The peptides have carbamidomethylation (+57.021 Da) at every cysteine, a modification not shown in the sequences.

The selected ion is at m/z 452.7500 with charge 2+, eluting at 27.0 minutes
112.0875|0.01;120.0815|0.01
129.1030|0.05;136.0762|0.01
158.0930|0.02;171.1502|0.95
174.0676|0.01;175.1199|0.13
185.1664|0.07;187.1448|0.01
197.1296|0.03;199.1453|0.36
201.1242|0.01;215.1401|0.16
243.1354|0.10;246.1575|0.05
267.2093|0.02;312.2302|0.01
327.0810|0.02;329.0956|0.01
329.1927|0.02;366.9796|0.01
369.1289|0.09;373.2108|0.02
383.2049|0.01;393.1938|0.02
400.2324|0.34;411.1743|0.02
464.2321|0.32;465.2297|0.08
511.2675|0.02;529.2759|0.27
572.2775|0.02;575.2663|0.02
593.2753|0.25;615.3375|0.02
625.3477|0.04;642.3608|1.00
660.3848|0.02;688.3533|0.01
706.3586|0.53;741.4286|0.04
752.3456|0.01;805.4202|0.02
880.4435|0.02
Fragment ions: 175.1199 [y1 +R], 246.1575 [y2 +A], 393.1938 [y3 +M(ox)], 464.2321 [y4 +A], 593.2753 [y5 +E], 706.3586 [y6 +L], 199.1453 [b2 +VV], 312.2302 [b3 +L], 158.0930 [y1-NH3], 329.1927 [y3-CH4SO], 400.2324 [y4-CH4SO], 529.2759 [y5-CH4SO], 575.2663 [y5-H2O], 642.3608 [y6-CH4SO], 688.3533 [y6-H2O], 741.4286 [y7-CH4SO], 171.1502 [a2], 215.1401 [internal LE-CO], 243.1354 [internal LE], 112.0875 [immonium R-NH3]
Hits:
  VVLEAM(ox)AR: near certain, 99%
Modified residues: oxidation on M6
Precursor error: +0.7 ppm
Intensity explained: 88%
Backbone bonds with an ion: 6 of 7
Protein's organism: Homo sapiens
Residues whose order the peaks leave open: none

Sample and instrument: The sample comes from Homo sapiens. The protein sample was treated with trypsin for digestion. These are HCD spectra.